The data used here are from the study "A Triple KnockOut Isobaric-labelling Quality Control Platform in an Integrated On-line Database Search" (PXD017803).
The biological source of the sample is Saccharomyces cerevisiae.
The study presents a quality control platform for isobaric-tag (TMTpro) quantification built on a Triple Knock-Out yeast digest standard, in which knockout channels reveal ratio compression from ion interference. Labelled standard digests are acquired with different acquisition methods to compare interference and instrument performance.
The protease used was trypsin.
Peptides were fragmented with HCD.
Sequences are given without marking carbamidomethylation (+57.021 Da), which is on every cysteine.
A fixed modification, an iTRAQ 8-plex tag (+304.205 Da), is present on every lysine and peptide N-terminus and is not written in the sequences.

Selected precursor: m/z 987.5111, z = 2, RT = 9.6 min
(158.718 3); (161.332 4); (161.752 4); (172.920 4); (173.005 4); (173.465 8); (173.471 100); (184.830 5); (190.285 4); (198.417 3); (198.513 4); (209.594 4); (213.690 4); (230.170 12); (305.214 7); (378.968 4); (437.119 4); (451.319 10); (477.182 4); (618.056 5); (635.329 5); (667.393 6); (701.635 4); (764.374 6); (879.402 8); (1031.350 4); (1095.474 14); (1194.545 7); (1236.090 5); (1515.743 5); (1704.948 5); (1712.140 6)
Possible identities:
- NSEEDTDVITDK 99%
PTMs: only the fixed ones | Formula: C68[13C]14H136N20[15N]2O33 | Error: +1.3 ppm | Matched intensity: 23% | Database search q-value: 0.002 | Order taken from the database: N1-E3, T6-D7, T10-D11
Identified fragments: 305.214: cleaved tag; 451.319: y(1); 635.329: b(3); 667.393: y(3); 764.374: b(4); 879.402: b(5); 1095.474: b(7); 1194.545: b(8)